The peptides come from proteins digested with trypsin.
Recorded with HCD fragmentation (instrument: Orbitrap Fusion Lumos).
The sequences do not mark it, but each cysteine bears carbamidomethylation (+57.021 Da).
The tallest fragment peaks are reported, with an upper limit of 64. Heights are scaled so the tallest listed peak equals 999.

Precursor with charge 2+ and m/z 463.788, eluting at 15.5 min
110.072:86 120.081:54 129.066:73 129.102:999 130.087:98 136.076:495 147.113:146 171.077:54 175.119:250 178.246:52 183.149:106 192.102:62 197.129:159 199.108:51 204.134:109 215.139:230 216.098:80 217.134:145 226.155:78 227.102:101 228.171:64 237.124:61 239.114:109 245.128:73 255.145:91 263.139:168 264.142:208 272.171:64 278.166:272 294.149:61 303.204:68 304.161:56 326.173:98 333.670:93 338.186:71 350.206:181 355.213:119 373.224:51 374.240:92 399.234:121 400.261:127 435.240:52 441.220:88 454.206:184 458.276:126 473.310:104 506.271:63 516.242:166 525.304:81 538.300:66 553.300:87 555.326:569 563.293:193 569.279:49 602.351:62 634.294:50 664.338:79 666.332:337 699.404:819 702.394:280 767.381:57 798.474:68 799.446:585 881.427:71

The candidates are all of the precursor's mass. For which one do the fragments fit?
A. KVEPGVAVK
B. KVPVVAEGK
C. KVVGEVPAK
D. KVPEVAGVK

D, sequence KVPEVAGVK.

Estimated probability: 0.99
Annotation: 147.113: y1, 303.204: y3, 374.240: y4, 473.310: y5, 602.351: y6, 699.404: y7, 350.206: y7²⁺, 798.474: y8, 228.171: b2, 129.102: y1-H2O, 130.087: y1-NH3